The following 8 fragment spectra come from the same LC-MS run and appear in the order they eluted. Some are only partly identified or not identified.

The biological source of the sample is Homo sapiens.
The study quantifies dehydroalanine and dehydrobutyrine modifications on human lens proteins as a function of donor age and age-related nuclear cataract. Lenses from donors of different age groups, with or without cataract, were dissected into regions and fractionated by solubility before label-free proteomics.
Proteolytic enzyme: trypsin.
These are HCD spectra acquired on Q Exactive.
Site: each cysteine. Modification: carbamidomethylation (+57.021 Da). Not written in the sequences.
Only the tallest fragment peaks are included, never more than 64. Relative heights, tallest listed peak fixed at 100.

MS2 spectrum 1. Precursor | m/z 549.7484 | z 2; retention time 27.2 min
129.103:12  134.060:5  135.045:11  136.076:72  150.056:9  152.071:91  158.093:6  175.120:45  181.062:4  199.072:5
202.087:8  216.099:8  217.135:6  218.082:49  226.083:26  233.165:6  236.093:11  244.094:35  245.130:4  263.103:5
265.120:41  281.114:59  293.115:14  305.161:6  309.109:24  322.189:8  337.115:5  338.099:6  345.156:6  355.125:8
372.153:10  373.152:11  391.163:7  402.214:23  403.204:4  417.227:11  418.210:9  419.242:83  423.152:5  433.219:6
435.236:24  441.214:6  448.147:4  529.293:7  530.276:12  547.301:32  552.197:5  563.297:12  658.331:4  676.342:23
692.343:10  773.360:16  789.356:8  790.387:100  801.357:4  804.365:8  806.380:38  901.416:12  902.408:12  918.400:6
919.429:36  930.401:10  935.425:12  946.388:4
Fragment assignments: none
First choice: no reliable match

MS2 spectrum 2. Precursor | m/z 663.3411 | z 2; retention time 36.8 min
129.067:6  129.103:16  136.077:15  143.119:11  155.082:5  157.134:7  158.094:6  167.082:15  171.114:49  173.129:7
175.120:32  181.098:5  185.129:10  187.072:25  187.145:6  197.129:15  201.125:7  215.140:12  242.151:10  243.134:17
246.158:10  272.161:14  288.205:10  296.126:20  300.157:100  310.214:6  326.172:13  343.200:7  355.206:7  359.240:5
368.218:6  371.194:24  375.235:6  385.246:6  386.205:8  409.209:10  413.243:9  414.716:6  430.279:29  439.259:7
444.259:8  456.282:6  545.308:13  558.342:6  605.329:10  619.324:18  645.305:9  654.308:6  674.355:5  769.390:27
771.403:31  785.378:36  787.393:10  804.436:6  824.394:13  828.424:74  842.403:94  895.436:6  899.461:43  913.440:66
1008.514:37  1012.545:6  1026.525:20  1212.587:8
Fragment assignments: none
First choice: unassigned

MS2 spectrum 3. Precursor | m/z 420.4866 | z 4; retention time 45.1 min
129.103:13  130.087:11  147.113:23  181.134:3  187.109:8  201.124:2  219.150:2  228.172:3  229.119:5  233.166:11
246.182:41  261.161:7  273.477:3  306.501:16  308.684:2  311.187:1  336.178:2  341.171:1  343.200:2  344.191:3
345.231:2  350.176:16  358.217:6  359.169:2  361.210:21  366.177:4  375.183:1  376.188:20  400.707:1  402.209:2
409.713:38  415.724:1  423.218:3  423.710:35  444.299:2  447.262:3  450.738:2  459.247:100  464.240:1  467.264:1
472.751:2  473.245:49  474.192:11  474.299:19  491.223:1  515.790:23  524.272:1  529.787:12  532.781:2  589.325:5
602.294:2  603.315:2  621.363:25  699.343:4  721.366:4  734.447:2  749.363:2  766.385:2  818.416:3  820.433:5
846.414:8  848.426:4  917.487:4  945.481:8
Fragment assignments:
- y1 +K, 147.11
- y2 +V, 246.18
- y3 +D, 361.21
- y4 +I, 474.30
- b2 +FI, 261.16
- y1-18, 129.10
- y1-17, 130.09
- y2-18, 228.17
- y3-18, 343.20
- a2, 233.17
First choice: FIP(+15.99)RENGVYLIDVK 35%

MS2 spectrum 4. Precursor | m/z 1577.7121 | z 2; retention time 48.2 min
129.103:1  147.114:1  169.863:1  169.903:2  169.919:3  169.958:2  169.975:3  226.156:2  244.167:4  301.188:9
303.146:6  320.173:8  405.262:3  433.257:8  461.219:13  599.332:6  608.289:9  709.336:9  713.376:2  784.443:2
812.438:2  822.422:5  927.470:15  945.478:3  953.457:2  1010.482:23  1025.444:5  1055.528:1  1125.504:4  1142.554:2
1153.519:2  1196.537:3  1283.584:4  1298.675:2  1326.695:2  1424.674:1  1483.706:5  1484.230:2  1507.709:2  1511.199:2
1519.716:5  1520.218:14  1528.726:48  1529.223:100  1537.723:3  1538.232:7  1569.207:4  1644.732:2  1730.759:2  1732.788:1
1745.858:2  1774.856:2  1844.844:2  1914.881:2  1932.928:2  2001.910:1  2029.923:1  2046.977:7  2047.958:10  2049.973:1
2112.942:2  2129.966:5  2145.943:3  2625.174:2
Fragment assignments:
- y1 +K, 147.11
- y2 +P, 244.17
- y3 +G, 301.19
- y4 +C, 461.22
- y5 +F, 608.29
- y6 +T, 709.34
- y7 +L, 822.42
- y8 +M, 953.46
- y9 +G, 1010.48
- y10 +D, 1125.50
- y11 +A, 1196.54
- y12 +S, 1283.58
- y14 +SL, 1483.71
- y16 +SC, 1730.76
- y18 +AL, 1914.88
- y19 +S, 2001.91
- y20 +Q, 2129.97
- b2 +YR, 320.17
- b3 +L, 433.26
- b8, 1025.44
- b9 +Q, 1153.52
- b12 +SAL, 1424.67
- b18, 2029.92
- y1-18, 129.10
- y2-18, 226.16
- y20-17, 2112.94
- b2-17, 303.15
- b5-98, 599.33
- b6-98, 713.38
- b7-98, 812.44
- b8-98, 927.47
- b9-98, 1055.53
- b10-98, 1142.55
- b12-98, 1326.70
- b19-98, 2046.98
- a3, 405.26
- prec-98^2+, 1528.73
- prec-17^2+, 1569.21
- prec-98^2+ 13C, 1529.22
First choice: YRLPS(+79.97)NVDQSALSCSLSADGMLTFCGPK 98%

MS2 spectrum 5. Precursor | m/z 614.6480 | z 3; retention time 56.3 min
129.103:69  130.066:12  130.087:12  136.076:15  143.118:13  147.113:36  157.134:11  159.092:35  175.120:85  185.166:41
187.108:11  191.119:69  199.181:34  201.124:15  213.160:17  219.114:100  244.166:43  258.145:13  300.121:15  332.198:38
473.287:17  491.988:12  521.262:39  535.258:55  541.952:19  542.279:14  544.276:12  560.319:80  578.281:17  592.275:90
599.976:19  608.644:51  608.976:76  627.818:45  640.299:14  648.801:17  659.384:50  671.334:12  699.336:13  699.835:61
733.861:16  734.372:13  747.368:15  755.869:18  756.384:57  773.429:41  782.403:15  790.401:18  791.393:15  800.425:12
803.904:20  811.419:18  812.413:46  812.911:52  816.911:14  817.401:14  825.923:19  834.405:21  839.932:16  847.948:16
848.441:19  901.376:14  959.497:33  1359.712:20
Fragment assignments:
- y1 +R, 175.12
- y4 +GLQ, 473.29
- y5 +S, 560.32
- y6 +V, 659.38
- y7 +N, 773.43
- y11^2+, 648.80
- y12^2+ +T, 699.34
- y13^2+ +I, 755.87
- y14^2+ +L, 812.41
- b2 +FA, 219.11
- b3 +L, 332.20
- y11-17^2+, 640.30
- y13-17^2+, 747.37
- y14-17^2+, 803.90
- a2, 191.12
- prec-18^3+, 608.64
- prec-17^3+, 608.98
- internal VS, 187.11
- internal SGL, 258.15
- immonium W, 159.09
- y14^2+ 13C, 812.91
First choice: FALITWIGENVSGLQR with a calcium ion in place of two protons (+37.947 Da); the site is not settled 90%

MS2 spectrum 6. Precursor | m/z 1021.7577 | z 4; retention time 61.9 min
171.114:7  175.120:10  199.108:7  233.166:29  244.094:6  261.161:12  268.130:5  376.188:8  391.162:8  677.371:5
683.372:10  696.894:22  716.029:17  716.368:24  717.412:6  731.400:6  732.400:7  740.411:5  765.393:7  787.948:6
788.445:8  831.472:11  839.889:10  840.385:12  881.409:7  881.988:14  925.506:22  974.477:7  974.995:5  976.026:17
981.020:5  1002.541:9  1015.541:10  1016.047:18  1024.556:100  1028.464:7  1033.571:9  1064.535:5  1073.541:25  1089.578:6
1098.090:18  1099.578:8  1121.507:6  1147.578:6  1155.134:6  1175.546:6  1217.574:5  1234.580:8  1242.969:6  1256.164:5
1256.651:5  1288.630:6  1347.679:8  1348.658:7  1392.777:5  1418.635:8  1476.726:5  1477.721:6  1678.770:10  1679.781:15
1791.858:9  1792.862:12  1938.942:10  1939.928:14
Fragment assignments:
- y1 +R, 175.12
- y11, 1392.78
- y11^2+, 696.89
- y16^2+, 974.48
- y18^2+ +PT, 1073.54
- y18^3+, 716.03
- b2 +LF, 261.16
- b3 +D, 376.19
- b9, 1121.51
- b10 +L, 1234.58
- b11 +L, 1347.68
- b12 +E, 1476.73
- b14 +SD, 1678.77
- b14^2+, 839.89
- b15 +L, 1791.86
- b16 +F, 1938.94
- y12-98^2+, 731.40
- y13-98^2+, 787.95
- y14-98^2+, 831.47
- y15-98^2+, 881.99
- y16-98^2+, 925.51
- y17-98^2+, 976.03
- y18-98^2+, 1024.56
- y18-18^2+, 1064.54
- y19-98^2+, 1098.09
- b10-17, 1217.57
- a2, 233.17
- internal PT-28, 171.11
- internal PT, 199.11
- internal DQ, 244.09
- internal FDQ, 391.16
- y18^3+ 13C, 716.37
- y13-98^2+ 13C, 788.45
- b14^2+ 13C, 840.39
- b12 13C, 1477.72
- b14 13C, 1679.78
- b15 13C, 1792.86
First choice: LFDQFFGEHLLESDLFPTSTSLS(+79.97)PFYLRPPSFLR 95%

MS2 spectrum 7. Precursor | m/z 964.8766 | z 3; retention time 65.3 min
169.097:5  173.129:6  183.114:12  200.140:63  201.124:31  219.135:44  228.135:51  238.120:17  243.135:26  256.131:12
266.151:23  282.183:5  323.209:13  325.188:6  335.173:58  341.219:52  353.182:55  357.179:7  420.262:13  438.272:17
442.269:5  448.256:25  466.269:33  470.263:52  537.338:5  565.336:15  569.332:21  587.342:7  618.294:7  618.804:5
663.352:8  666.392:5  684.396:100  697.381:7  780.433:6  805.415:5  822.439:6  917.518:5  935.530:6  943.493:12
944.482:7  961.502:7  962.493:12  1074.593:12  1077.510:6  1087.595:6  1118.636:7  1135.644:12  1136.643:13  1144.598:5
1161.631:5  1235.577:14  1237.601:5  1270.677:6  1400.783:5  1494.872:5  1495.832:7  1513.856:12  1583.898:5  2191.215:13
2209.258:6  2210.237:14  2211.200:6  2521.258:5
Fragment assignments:
- y2 +VT, 219.14
- y6, 587.34
- y7 +P, 684.40
- y11, 1136.64
- b2 +NL, 228.14
- b3 +L, 341.22
- b4 +E, 470.26
- b5 +V, 569.33
- b8 +QTY, 961.50
- b9 +I, 1074.59
- b10 +S, 1161.63
- b19, 2209.26
- y2-18, 201.12
- y7-18, 666.39
- y11-18, 1118.64
- b3-18, 323.21
- b7-18, 780.43
- b8-18, 943.49
- b8-17, 944.48
- b10-17, 1144.60
- b19-18, 2191.22
- a2, 200.14
- a4, 442.27
- internal PA, 169.10
- internal PAS-18, 238.12
- internal LE, 243.14
- internal PAS, 256.13
- internal PPA, 266.15
- internal PPAS, 353.18
- internal EVQ, 357.18
- internal PPASI, 466.27
- internal PPASIV, 565.34
First choice: NLLEVQTYISILQQIIHTTPPASIVT 90%

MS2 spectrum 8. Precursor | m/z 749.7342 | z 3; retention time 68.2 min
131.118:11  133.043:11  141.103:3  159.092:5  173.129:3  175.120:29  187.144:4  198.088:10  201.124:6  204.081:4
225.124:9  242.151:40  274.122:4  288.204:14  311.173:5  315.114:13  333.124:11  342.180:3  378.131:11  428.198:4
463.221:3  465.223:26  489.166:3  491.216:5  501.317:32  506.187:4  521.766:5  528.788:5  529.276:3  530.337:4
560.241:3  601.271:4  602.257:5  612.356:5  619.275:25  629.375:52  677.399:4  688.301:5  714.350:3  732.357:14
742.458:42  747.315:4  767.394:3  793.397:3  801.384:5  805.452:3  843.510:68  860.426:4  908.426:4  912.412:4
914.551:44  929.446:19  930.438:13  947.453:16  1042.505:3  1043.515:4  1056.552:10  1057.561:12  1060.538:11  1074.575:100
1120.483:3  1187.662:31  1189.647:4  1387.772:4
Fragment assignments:
- y1 +R, 175.12
- y2 +L, 288.20
- y4 +NV, 501.32
- y5 +Q, 629.38
- y6 +L, 742.46
- y7 +T, 843.51
- y8 +A, 914.55
- y9 +C, 1074.58
- y10 +L, 1187.66
- y12 +SL, 1387.77
- b2 +IQ, 242.15
- b5 +FN(+0.98)D, 619.28
- b6 +L, 732.36
- b7 +Q, 860.43
- b8 +S, 947.45
- b9 +L, 1060.54
- y5-17, 612.36
- y9-17, 1057.56
- y9-18^2+, 528.79
- y9-17^2+, 529.28
- b2-17, 225.12
- b5-18, 601.27
- b6-18, 714.35
- b8-18, 929.45
- b9-17, 1043.52
- internal SL-28, 173.13
- internal SL, 201.12
- internal LC, 274.12
- internal CAT-18, 315.11
- internal CAT, 333.12
- internal QNV, 342.18
- internal FN(+0.98)D, 378.13
- internal FN(+0.98)DL, 491.22
- internal QFN(+0.98)D, 506.19
- immonium C(cam), 133.04
First choice: IQFN(+0.98)DLQSLLCATLQNVLR 95%